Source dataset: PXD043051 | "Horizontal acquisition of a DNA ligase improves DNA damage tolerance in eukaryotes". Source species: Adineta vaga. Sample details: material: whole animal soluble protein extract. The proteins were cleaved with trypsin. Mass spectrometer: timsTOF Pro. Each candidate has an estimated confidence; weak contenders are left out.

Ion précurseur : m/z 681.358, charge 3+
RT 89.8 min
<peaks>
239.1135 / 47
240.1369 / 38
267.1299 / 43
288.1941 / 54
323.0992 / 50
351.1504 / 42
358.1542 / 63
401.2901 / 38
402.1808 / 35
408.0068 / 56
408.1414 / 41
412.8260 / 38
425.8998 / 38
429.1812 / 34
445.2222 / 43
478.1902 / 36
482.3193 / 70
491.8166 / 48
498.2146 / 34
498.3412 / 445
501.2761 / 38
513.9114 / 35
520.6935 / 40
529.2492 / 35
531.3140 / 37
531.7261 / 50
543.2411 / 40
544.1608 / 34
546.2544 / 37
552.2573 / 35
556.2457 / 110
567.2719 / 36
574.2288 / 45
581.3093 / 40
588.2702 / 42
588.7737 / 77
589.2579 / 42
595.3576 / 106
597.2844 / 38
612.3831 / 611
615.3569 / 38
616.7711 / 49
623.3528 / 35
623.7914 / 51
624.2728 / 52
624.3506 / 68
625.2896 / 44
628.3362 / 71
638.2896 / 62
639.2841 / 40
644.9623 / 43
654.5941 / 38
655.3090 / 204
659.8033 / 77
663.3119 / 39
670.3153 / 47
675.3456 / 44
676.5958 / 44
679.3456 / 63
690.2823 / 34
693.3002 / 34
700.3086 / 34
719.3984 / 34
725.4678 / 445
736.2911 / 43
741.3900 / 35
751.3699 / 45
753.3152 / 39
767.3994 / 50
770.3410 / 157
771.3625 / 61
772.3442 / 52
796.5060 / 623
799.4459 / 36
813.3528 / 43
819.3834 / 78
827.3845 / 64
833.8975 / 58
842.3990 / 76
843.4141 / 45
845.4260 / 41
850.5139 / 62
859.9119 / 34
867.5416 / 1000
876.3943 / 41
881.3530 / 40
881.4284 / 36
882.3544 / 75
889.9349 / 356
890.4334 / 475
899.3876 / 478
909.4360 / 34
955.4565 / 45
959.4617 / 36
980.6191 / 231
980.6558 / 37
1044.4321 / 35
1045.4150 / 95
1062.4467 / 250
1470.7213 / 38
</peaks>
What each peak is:
- 401.2901: y3
- 498.3412: y4
- 612.3831: y5
- 725.4678: y6
- 796.5060: y7
- 867.5416: y8
- 980.6191: y9
- 556.2457: b5
- 655.3090: b6
- 770.3410: b7
- 899.3876: b8
- 1062.4467: b9
- 595.3576: y5-NH3
- 850.5139: y8-NH3
- 799.4459: y14-NH3²⁺
- 638.2896: b6-NH3
- 753.3152: b7-NH3
- 882.3544: b8-NH3
- 1044.4321: b9-H2O
- 1045.4150: b9-NH3
- 408.1414: int. DEY
First choice: NNQAQVDEYLAALNPLLR [99%]
Chemical formula: C89H144N26O29 | Monoisotopic mass: 2041.0593 Da | Intensity explained: 54%